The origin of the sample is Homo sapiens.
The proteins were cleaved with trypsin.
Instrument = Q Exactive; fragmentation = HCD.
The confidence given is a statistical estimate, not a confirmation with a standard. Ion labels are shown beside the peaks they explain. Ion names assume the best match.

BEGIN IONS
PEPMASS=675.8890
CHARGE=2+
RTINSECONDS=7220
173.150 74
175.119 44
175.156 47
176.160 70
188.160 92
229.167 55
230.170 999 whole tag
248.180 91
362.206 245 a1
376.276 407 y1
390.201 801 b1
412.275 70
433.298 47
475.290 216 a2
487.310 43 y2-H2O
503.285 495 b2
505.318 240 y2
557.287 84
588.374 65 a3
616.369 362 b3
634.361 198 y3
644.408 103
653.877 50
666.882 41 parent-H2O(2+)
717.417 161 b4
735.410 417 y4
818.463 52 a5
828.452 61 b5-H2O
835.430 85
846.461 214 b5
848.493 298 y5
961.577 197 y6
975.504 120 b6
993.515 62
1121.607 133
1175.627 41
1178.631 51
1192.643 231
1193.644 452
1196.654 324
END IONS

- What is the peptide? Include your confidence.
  {"[+229.1629]-C[+57.0215]IITEEK[+229.1629]": "99%"}

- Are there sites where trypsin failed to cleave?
  Count: 0.

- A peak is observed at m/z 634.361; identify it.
  The ion y3 gives the peak at m/z 634.361; it corresponds to the last 3 residues (EEK), charge 1+.

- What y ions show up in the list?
  y1, y2, y3, y4, y5 and y6.

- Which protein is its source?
  Vam6/Vps39-like protein (VPS39, Q96JC1), residues 844 to 850.